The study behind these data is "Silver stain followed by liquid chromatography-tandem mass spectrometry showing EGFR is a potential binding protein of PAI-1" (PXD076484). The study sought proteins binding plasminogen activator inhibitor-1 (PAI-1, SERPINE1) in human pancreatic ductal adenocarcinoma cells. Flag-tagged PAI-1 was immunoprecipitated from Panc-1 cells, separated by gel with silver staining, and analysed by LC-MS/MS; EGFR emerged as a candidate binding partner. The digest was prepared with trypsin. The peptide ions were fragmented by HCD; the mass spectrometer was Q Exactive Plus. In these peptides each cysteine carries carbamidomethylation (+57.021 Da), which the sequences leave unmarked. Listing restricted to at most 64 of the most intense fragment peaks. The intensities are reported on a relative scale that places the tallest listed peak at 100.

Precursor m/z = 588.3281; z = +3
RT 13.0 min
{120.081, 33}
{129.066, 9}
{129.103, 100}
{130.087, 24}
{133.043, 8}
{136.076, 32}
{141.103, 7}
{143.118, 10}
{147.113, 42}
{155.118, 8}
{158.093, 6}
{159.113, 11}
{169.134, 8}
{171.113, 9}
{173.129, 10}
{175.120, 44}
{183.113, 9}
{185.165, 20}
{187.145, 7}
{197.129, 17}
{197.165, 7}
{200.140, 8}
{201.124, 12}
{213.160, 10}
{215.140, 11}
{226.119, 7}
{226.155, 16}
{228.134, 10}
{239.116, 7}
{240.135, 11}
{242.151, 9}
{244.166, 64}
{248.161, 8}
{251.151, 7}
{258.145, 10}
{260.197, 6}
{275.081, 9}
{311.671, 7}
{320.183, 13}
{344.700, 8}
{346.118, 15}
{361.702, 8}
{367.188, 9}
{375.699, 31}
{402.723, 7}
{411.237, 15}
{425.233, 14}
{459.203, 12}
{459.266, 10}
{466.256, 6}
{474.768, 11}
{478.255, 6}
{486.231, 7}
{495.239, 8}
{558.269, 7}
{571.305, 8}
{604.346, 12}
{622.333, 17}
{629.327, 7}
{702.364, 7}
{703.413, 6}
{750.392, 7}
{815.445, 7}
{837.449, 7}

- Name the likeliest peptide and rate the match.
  {"KIQDHQVVINCAIPK": "confident, 99%"}

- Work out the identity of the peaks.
  y1-H2O 129.10
y1-NH3 130.09
imm C(cam) 133.04
y1 147.11
y2-H2O 226.16
y2 244.17
b5++ 311.67
NCA internal 346.12
b6-NH3++ 367.19
b6++ 375.70
b7++ 425.23
INCA internal 459.20
b8-NH3++ 466.26
b8++ 474.77
b5 622.33
y6 702.36
b6 750.39
y7 815.45

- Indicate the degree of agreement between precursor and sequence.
  Calc. m/z 588.3259, error +3.7 ppm.

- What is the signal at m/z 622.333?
  m/z 622.333 is assigned as b5, that is, the first 5 residues (KIQDH), charge 1+.

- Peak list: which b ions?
  b5, b6, b7 and b8.

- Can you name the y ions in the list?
  y1, y2, y6 and y7.